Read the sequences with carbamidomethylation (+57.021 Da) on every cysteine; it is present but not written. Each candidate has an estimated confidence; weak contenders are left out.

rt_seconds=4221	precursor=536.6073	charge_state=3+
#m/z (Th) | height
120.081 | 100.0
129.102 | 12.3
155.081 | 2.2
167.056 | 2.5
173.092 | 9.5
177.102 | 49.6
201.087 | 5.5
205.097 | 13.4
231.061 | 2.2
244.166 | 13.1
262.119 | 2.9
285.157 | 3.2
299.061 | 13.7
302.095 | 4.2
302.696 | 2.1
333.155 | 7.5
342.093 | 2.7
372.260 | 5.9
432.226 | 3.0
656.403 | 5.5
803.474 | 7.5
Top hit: GFAEDDAVFNAVKPK
Confidence in the match: high
Next best: none found
PTMs: none
Formula: C73H110N18O23
Cleavages seen: 5 of 14
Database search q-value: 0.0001
Observed mass: 1606.800 Da
Order taken from the database: G1-F2, A3-V8, N10-V12, P14-K15
Fragment assignments: 120.081 -> imm(F), 129.102 -> y1-H2O, 173.092 -> int. AE-CO, 177.102 -> a2, 201.087 -> int. AE, 205.097 -> b2, 231.061 -> int. DD, 244.166 -> y2, 262.119 -> int. FN, 285.157 -> int. NAV, 302.095 -> int. DDA, 333.155 -> int. FNA, 372.260 -> y3, 432.226 -> int. AVFN, 656.403 -> y6, 803.474 -> y7

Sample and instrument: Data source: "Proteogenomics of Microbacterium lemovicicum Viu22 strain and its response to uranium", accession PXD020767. Species of origin: Microbacterium sp. LEw-1055. Proteins separated by SDS-PAGE, bands sliced and digested with trypsin; peptides analysed by nanoLC-MS/MS on a Q Exactive HF with a 180-min gradient. Recorded for this sample: strain: Viu22. The sample was digested using trypsin. Data acquired on Q Exactive HF.